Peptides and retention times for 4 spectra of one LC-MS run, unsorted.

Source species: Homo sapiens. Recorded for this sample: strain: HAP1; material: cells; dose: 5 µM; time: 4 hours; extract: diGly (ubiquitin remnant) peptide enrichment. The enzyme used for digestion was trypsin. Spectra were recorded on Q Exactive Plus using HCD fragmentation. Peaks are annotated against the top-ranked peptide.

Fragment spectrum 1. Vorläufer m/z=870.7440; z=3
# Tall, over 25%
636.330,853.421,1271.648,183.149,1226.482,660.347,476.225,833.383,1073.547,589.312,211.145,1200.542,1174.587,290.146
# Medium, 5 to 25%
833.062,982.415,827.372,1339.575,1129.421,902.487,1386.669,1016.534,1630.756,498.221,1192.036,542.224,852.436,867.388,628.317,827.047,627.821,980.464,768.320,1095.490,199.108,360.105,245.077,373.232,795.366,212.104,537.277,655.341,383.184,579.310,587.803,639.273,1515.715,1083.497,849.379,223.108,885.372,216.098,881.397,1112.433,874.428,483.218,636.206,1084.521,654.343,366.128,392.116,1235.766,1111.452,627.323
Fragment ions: 290.146 y2 +DR | 476.225 y3 +W | 589.312 y4 +L | 660.347 y5 +A | 902.487 y6 +K(gg) | 1016.534 y7 +N | 1073.547 y8 +G | 537.277 y8^2 | 1174.587 y9 +T | 587.803 y9^2 | 1271.648 y10 +P | 636.330 y10^2 | 1386.669 y11 +D | 1515.715 y12 +E | 1630.756 y13 +D | 1200.542 y20^2 | 211.145 b2 +LP | 881.397 b8 | 980.464 b9 +V | 1095.490 b10 +D | 1339.575 b12 +ED | 627.323 y10-H2O^2 | 627.821 y10-NH3^2 | 1192.036 y20-NH3^2 | 183.149 a2 | 199.108 internal-PT | 212.104 internal-PN | 216.098 internal-NT | 245.077 internal-DE | 360.105 internal-DED | 542.224 internal-PNTND | 639.273 internal-PPNTND | 628.317 y10-NH3^2+i
Match: LPPNTNDEVDEDPTGNK(gg)ALWDR, firm, 99%
RT: 47.9 min

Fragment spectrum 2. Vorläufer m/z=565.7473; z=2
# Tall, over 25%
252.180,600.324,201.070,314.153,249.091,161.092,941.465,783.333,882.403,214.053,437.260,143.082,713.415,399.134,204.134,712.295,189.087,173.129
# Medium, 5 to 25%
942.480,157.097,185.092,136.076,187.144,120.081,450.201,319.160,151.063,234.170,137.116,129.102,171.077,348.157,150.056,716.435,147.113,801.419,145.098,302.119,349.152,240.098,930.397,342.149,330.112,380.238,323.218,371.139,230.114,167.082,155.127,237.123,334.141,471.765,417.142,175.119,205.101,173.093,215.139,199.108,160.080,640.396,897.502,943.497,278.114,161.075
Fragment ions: 147.113 y1 +K | 204.134 y2 +G | 319.160 y3 +D | 450.201 y4 +M | 712.295 y6 +FD | 783.333 y7 +A | 882.403 y8 +V | 249.091 b2 +TM(ox) | 348.157 b3 +V | 129.102 y1-H2O | 185.092 b2-CH4SO | 334.141 internal-AFD | 120.081 Imm-F
Match: TM(ox)VAFDMDGK, firm, 99%
RT: 41.9 min

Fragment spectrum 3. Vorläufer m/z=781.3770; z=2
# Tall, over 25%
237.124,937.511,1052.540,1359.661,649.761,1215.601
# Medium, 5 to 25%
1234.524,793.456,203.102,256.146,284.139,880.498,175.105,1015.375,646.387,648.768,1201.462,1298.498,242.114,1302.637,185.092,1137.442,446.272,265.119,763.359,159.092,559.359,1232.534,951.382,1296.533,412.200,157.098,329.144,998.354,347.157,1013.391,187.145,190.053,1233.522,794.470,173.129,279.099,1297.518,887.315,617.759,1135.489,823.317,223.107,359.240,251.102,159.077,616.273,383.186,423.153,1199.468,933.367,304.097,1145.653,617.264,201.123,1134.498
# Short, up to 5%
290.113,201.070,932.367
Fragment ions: 359.240 y3 +ALR | 446.272 y4 +S | 559.359 y5 +L | 646.387 y6 +S | 793.456 y7 +F | 880.498 y8 +S | 937.511 y9 +G | 1052.540 y10 +D | 1215.601 y11 +Y | 1302.637 y12 +S | 1359.661 y13 +G | 203.102 b2 +TT | 347.157 b4 +GS | 185.092 b2-H2O | 242.114 b3-H2O | 329.144 b4-H2O | 175.105 a2 | 159.077 internal-TG | 173.129 internal-SL-CO | 201.123 internal-SL | 223.107 internal-SY-CO | 251.102 internal-SY | 279.099 internal-YD | 423.153 internal-GSYD
Match: TTGSYDGSFSLSALR, firm, 99%
RT: 58.8 min

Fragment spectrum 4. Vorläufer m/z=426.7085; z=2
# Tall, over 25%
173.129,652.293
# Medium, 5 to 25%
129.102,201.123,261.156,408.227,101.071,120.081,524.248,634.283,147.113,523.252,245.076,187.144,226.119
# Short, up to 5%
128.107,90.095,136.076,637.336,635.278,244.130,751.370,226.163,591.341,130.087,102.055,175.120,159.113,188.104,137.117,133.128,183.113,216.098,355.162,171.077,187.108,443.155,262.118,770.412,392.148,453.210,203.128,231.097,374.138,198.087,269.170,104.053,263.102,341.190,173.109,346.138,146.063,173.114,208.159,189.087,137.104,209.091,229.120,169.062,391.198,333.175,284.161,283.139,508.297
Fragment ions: 147.113 y1 +K | 261.156 y2 +N | 408.227 y3 +F | 523.252 y4 +D | 652.293 y5 +E | 751.370 y6 +V | 201.123 b2 +TV | 129.102 y1-H2O | 130.087 y1-NH3 | 244.130 y2-NH3 | 391.198 y3-NH3 | 634.283 y5-H2O | 183.113 b2-H2O | 173.129 a2 | 229.120 internal-VE | 245.076 internal-ED | 262.118 internal-FN | 263.102 internal-DF | 392.148 internal-EDF | 102.055 Imm-E | 120.081 Imm-F
Match: TVEDFNK, firm, 99%
RT: 23.6 min